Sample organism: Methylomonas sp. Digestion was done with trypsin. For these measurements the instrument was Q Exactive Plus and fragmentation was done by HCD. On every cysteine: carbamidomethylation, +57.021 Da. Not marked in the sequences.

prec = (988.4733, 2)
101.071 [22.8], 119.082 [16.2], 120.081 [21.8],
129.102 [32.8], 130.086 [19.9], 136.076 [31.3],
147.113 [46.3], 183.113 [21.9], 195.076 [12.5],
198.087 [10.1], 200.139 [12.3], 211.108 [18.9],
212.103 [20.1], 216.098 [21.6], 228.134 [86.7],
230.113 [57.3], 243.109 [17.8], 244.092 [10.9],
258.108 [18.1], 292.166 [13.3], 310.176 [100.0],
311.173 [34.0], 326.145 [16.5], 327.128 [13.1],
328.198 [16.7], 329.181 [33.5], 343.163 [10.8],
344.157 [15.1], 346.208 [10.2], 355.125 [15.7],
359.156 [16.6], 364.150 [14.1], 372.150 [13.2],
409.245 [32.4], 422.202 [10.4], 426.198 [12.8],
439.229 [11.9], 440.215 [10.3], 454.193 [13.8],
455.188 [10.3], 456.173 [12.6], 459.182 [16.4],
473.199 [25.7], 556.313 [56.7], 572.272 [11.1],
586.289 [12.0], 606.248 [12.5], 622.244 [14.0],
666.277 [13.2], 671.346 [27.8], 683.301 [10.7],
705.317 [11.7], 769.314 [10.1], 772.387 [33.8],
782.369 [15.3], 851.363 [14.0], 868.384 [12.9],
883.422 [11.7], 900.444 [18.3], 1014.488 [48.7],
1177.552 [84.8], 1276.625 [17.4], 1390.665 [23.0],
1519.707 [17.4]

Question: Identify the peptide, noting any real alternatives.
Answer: LNTQENVYNQTDFVYK
Confidence: 0.99

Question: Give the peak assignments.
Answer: y1 +K at 147.113; y2 +Y at 310.176; y3 +V at 409.245; y4 +F at 556.313; y5 +D at 671.346; y6 +T at 772.387; y7 +Q at 900.444; y8 +N at 1014.488; y9 +Y at 1177.552; y10 +V at 1276.625; y11 +N at 1390.665; y12 +E at 1519.707; b2 +LN at 228.134; b3 +T at 329.181; b5 +QE at 586.289; y1-H2O at 129.102; y1-NH3 at 130.086; y2-H2O at 292.166; y7-NH3 at 883.422; b2-NH3 at 211.108; b3-H2O at 311.173; b4-H2O at 439.229; b4-NH3 at 440.215; b6-NH3 at 683.301; b7-NH3 at 782.369; a2 at 200.139; internal NT-H2O at 198.087; internal TQ-H2O at 212.103; internal NT at 216.098; internal TQ at 230.113; internal NQ at 243.109; internal EN at 244.092; internal QE at 258.108; internal NTQ-H2O at 326.145; internal ENV at 343.163; internal NTQ at 344.157; internal TQE at 359.156; internal TDF at 364.150; internal QEN at 372.150; internal NQTD at 459.182; internal NTQE at 473.199; imm. Q at 101.071; imm. F at 120.081; imm. Y at 136.076

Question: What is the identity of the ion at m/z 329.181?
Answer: mz=329.181; ion=b3; description=the first 3 residues (LNT), charge 1+